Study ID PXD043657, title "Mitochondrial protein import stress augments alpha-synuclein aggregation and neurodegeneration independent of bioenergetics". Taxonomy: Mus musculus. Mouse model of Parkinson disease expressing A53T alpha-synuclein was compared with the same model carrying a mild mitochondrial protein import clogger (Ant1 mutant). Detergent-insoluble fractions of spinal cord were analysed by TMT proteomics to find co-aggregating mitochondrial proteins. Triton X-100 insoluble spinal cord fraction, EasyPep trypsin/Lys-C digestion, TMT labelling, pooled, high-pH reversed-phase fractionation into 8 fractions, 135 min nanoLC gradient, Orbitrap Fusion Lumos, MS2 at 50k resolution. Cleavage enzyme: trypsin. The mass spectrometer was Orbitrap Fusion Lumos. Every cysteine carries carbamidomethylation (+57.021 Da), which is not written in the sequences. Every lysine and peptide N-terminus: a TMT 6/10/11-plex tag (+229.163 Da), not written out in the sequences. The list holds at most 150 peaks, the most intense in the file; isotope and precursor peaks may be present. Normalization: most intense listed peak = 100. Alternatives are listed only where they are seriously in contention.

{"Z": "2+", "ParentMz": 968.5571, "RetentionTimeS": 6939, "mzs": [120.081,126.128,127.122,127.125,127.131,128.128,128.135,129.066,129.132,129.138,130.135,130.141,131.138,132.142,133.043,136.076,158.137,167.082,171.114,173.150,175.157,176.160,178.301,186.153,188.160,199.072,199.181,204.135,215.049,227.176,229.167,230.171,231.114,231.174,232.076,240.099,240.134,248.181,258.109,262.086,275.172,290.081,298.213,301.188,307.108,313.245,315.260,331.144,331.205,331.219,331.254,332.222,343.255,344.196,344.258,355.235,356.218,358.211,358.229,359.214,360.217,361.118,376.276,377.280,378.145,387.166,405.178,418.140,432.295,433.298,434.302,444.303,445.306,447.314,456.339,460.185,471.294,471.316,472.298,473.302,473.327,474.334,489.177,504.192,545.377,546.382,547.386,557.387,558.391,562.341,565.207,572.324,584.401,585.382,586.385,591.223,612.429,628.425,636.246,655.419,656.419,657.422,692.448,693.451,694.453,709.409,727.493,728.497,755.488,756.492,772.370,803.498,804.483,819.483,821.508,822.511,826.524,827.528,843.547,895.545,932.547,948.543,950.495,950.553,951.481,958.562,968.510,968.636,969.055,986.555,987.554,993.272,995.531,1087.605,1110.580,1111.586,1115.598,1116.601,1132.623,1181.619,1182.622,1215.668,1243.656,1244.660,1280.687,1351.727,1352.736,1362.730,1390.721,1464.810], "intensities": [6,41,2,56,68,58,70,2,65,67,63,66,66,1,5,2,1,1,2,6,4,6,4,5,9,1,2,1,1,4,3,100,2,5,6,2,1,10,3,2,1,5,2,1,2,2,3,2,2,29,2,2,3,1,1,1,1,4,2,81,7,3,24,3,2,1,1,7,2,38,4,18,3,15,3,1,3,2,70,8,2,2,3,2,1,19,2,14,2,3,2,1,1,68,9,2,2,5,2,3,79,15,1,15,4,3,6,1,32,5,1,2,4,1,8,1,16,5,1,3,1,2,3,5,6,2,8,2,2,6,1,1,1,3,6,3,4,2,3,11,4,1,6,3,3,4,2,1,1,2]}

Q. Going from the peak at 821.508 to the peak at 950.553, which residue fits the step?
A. The difference is 129.045, which corresponds to glutamate (E), residue mass 129.043.

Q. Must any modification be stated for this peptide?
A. No, there is none to report.

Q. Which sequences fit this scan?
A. ELLAVACEQFLGK
Estimated confidence: near certain

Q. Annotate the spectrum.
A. 120.081 imm. F, 126.128 tag reporter, 127.122 tag reporter, 127.125 tag reporter, 127.131 tag reporter, 128.128 tag reporter, 128.135 tag reporter, 129.132 tag reporter, 129.138 tag reporter, 130.135 tag reporter, 130.141 tag reporter, 131.138 tag reporter, 132.142 tag reporter isotope, 133.043 imm. C(cam), 171.114 internal-AV, 199.181 internal-LL-CO, 227.176 internal-LL, 230.171 whole tag, 231.174 whole tag isotope, 232.076 internal-AC, 240.099 internal-EQ-H2O, 258.109 internal-EQ, 262.086 internal-CE-CO, 290.081 internal-CE, 298.213 internal-LLA, 331.144 internal-VAC, 331.219 a(1), 332.222 a(1) isotope, 355.235 internal-LAVA, 359.214 b(1), 360.217 b(1) isotope, 361.118 internal-ACE, 376.276 y(1), 377.280 y(1) isotope, 387.166 internal-EQF-H2O, 405.178 internal-EQF, 418.140 internal-CEQ, 433.298 y(2), 434.302 y(2) isotope, 444.303 a(2), 445.306 a(2) isotope, 460.185 internal-VACE, 472.298 b(2), 473.302 b(2) isotope, 489.177 internal-ACEQ, 546.382 y(3), 547.386 y(3) isotope, 557.387 a(3), 558.391 a(3) isotope, 565.207 internal-CEQF, 585.382 b(3), 586.385 b(3) isotope, 628.425 a(4), 656.419 b(4), 657.422 b(4) isotope, 693.451 y(4), 694.453 y(4) isotope, 727.493 a(5), 728.497 a(5) isotope, 755.488 b(5), 756.492 b(5) isotope, 804.483 y(5)-NH3, 821.508 y(5), 822.511 y(5) isotope, 826.524 b(6), 827.528 b(6) isotope, 932.547 y(6)-H2O, 950.553 y(6), 958.562 a(7), 986.555 b(7), 987.554 b(7) isotope, 1087.605 a(8), 1110.580 y(7), 1111.586 y(7) isotope, 1115.598 b(8), 1116.601 b(8) isotope, 1181.619 y(8), 1182.622 y(8) isotope, 1215.668 a(9), 1243.656 b(9), 1244.660 b(9) isotope, 1280.687 y(9), 1351.727 y(10), 1352.736 y(10) isotope, 1362.730 a(10), 1390.721 b(10), 1464.810 y(11)

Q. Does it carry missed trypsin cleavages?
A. There are none.

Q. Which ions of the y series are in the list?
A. y1, y2, y3, y4, y5, y6, y7, y8, y9, y10 and y11.

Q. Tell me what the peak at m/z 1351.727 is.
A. The peak at m/z 1351.727 is assigned to y(10), which represents the last 10 residues (AVACEQFLGK), charge 1+.